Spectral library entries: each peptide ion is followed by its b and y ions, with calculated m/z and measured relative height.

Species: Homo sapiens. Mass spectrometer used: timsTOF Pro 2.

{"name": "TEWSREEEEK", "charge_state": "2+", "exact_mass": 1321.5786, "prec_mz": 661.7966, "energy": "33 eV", "mz_values": [231.098, 276.155, 405.198, 504.209, 534.241, 660.310, 663.283, 789.353, 819.384, 906.416, 918.395, 1047.438, 1092.496, 1176.480], "intensity_values": [45.3, 100.0, 77.3, 41.5, 67.9, 18.9, 49.0, 18.9, 18.9, 41.5, 43.4, 24.5, 20.8, 47.2], "assignment": ["b2", "y2", "y3", "b4", "y4", "b5", "y5", "b6", "y6", "y7", "b7", "b8", "y8", "b9"]}

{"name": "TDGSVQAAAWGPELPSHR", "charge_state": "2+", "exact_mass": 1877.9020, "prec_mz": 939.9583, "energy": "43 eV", "mz_values": [217.082, 361.135, 399.210, 460.204, 496.263, 609.347, 659.299, 730.337, 801.374, 835.442, 892.464, 987.453, 1078.543, 1149.580], "intensity_values": [16.2, 33.8, 36.8, 100.0, 80.9, 32.3, 79.4, 38.2, 36.8, 60.3, 85.3, 54.4, 16.2, 83.8], "assignment": ["b2", "b4", "y3", "b5", "y4", "y5", "b7", "b8", "b9", "y7", "y8", "b10", "y9", "y10"]}

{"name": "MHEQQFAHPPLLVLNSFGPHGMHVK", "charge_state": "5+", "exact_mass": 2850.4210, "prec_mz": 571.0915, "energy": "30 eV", "mz_values": [269.107, 354.684, 383.240, 398.149, 401.171, 431.721, 505.219, 505.255, 514.281, 526.208, 548.771, 553.745, 571.302, 602.272, 605.793, 658.814, 662.335, 708.361, 711.869, 715.356, 764.890, 768.411, 801.335, 805.414, 821.432, 862.435, 872.372, 1009.431, 1009.504, 1096.536], "intensity_values": [11.4, 24.2, 14.6, 15.3, 21.4, 13.9, 25.6, 24.2, 8.9, 3.6, 21.7, 33.1, 41.3, 25.3, 100.0, 44.1, 61.6, 26.0, 10.3, 49.5, 21.4, 13.9, 4.3, 16.4, 39.5, 32.0, 8.9, 23.5, 19.9, 14.2], "assignment": ["b2", "y6++", "y3", "b3", "b6++", "y8++", "b8++", "y9++", "y4", "b4", "y10++", "b9++", "y5", "b10++", "y11++", "b11++", "y12++", "y6", "y13++", "b12++", "b13++", "y14++", "b6", "y7", "b14++", "y8", "b7", "b8", "y9", "y10"]}

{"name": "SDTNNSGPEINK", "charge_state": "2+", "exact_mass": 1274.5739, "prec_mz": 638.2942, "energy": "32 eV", "mz_values": [261.156, 304.114, 374.240, 418.157, 532.200, 600.335, 619.232, 657.357, 676.253, 744.389, 773.306, 858.432, 902.349, 972.474, 1073.522], "intensity_values": [100.0, 56.2, 19.2, 67.1, 63.0, 54.8, 41.1, 60.3, 52.1, 49.3, 71.2, 34.3, 87.7, 15.1, 37.0], "assignment": ["y2", "b3", "y3", "b4", "b5", "y5", "b6", "y6", "b7", "y7", "b8", "y8", "b9", "y9", "y10"]}

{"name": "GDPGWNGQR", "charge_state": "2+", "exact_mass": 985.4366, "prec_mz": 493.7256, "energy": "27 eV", "mz_values": [327.130, 360.199, 474.242, 660.321, 717.343, 814.395], "intensity_values": [27.1, 54.1, 82.4, 48.2, 100.0, 54.1], "assignment": ["b4", "y3", "y4", "y5", "y6", "y7"]}

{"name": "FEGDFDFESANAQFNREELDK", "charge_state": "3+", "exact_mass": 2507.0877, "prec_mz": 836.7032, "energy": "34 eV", "mz_values": [277.118, 375.224, 449.167, 504.266, 525.764, 596.235, 625.312, 711.262, 717.852, 761.368, 789.410, 825.890, 858.330, 899.424, 903.453, 956.937, 987.373, 1030.471, 1087.985, 1116.496, 1123.985, 1145.442, 1178.580, 1181.017, 1181.498, 1249.617], "intensity_values": [79.0, 50.5, 43.2, 27.4, 60.0, 37.9, 52.6, 43.2, 29.5, 55.8, 24.2, 35.8, 42.1, 50.5, 43.2, 68.4, 10.5, 100.0, 38.9, 49.5, 11.6, 23.2, 10.5, 24.2, 23.2, 29.5], "assignment": ["b2", "y3", "b4", "y4", "y8++", "b5", "y10++", "b6", "y12++", "y13++", "y6", "y14++", "b7", "y15++", "y7", "y16++", "b8", "y17++", "y18++", "y19++", "b19++", "b10", "y9", "y20++", "b20++", "y10"]}

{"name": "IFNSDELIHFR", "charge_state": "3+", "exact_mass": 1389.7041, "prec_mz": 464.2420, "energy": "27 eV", "mz_values": [322.187, 343.211, 407.732, 459.246, 462.235, 465.246, 508.762, 565.783, 572.330, 577.262, 639.317, 685.414, 706.304, 814.457, 929.484, 1016.516, 1130.559], "intensity_values": [20.5, 15.0, 26.5, 100.0, 9.4, 20.9, 22.6, 26.9, 60.3, 4.3, 16.2, 41.9, 4.3, 25.2, 19.2, 17.9, 9.0], "assignment": ["y2", "y5++", "y6++", "y3", "b4", "y7++", "y8++", "y9++", "y4", "b5", "y10++", "y5", "b6", "y6", "y7", "y8", "y9"]}

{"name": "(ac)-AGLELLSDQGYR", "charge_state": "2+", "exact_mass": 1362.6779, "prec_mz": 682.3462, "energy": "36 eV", "mz_values": [284.160, 338.182, 395.204, 413.203, 523.262, 526.287, 638.289, 639.371, 725.321, 838.405, 951.489, 1080.532], "intensity_values": [45.7, 16.0, 14.0, 98.3, 31.4, 35.5, 27.3, 13.6, 100.0, 50.1, 51.9, 20.1], "assignment": ["b3", "y2", "y3", "b4", "y4", "b5", "y5", "b6", "y6", "y7", "y8", "y9"]}

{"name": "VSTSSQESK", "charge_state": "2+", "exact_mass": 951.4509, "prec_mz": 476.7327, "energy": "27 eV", "mz_values": [491.246, 578.278, 665.310, 766.358, 853.390], "intensity_values": [64.8, 11.0, 26.4, 95.6, 100.0], "assignment": ["y4", "y5", "y6", "y7", "y8"]}